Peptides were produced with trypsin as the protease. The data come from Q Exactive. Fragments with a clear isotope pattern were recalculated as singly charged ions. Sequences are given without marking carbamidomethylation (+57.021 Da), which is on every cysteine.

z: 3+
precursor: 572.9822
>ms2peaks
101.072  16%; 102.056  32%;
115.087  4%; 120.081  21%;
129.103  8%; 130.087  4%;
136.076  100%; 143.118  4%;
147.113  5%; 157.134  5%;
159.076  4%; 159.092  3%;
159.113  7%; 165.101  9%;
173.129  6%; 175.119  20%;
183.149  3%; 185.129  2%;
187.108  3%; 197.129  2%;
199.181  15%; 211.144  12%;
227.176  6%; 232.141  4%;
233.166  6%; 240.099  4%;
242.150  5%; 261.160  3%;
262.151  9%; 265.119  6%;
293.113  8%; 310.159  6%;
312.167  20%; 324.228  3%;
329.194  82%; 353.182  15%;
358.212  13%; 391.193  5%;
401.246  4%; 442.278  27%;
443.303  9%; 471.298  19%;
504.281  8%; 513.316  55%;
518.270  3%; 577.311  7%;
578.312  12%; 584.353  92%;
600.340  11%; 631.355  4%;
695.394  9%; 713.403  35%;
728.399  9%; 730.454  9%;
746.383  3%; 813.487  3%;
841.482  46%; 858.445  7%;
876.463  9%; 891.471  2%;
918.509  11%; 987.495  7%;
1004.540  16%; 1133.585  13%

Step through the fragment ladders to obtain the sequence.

The uncharged mass of the precursor at m/z 572.9822 (3+) is 1715.925 Da.

Beginning at water plus a proton (19.018), read the y ions from the C-terminus:
y1 175.119: +156.101 = R
y2 232.141: +57.022 = G
y3 329.194: +97.053 = P
y4 442.278: +113.084 = L/I
y5 513.316: +71.038 = A
y6 584.353: +71.037 = A
y8 876.463: +292.110 = a gap (could be E + Y, in either order)
Taking the last y ion from MH+ leaves 840.47 = a stretch of undetermined residues

Start at 1.007 (a proton) and follow the b series from the N-terminus:
b2 211.144: +210.137 = a gap (could be L/I + P, in either order)
b3 324.228: +113.084 = L/I
b4 471.298: +147.070 = F
b 841.482: +370.184 = a stretch of undetermined residues
b 1004.540: +163.058 = Y
b 1133.585: +129.045 = E

These steps get as far as (210.137 Da)LF(370.184 Da)YEAALPGR, leaving the gaps open. L stands for leucine or isoleucine, which have the same mass.

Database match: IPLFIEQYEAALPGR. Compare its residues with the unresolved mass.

210.137 Da is IP, whose residues add up to 210.137.
370.184 Da is IEQ, whose residues add up to 370.185.
The whole peptide comes to 1715.925 Da, against 1715.925 measured.

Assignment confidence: firm
Explained peaks: 101.072 (imm Q), 102.056 (imm E), 120.081 (imm F), 136.076 (imm Y), 157.134 (internal AL-CO), 165.101 (y3++), 175.119 (y1), 183.149 (a2), 185.129 (internal AL), 211.144 (b2), 232.141 (y2), 233.166 (internal LF-CO), 261.160 (internal LF), 265.119 (internal YE-CO), 293.113 (internal YE), 312.167 (y3-NH3), 324.228 (b3), 329.194 (y3), 358.212 (internal PLF), 442.278 (y4), 443.303 (a4), 471.298 (b4), 513.316 (y5), 584.353 (y6), 600.340 (internal PLFIE), 728.399 (internal PLFIEQ), 813.487 (a7), 841.482 (b7), 858.445 (y8-H2O), 876.463 (y8), 987.495 (y9-NH3), 1004.540 (b8), 1133.585 (b9)